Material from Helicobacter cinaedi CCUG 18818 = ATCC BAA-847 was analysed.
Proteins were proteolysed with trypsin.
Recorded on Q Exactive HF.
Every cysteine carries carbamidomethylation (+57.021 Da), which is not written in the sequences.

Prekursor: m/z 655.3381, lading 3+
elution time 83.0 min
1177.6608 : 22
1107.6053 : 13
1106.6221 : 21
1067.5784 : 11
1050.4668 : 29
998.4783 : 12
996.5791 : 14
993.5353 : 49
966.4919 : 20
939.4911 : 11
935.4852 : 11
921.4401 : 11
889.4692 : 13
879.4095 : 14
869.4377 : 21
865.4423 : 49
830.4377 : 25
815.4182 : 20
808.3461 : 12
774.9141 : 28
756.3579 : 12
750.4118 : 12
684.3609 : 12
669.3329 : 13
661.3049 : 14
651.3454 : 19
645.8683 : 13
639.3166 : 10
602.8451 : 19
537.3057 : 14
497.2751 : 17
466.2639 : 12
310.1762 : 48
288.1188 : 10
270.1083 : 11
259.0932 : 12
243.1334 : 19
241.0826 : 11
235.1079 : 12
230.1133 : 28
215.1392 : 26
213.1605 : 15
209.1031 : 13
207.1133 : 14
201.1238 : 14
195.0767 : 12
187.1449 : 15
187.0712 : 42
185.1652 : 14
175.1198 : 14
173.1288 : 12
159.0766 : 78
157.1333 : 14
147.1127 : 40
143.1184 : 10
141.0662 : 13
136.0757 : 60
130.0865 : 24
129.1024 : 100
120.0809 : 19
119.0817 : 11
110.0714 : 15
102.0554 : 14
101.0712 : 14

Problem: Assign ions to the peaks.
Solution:
101.0712	imm(Q)
102.0554	imm(E)
129.1024	y1-H2O
130.0865	y1-NH3
136.0757	imm(Y)
147.1127	y1
159.0766	a2
187.0712	b2
215.1392	internal EL-CO
230.1133	internal TQ
241.0826	internal EE-H2O
243.1334	internal EL
259.0932	internal EE
270.1083	b3-H2O
288.1188	b3
310.1762	y2
466.2639	y4
497.2751	y9++
537.3057	y5
645.8683	y12++
651.3454	y6
750.4118	y7
774.9141	y14++
830.4377	y15-NH3++
865.4423	y8
889.4692	y16++
993.5353	y9
1106.6221	y10
1177.6608	y11

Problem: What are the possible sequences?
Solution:
* DATQEELAIKDVNAGVYK, near certain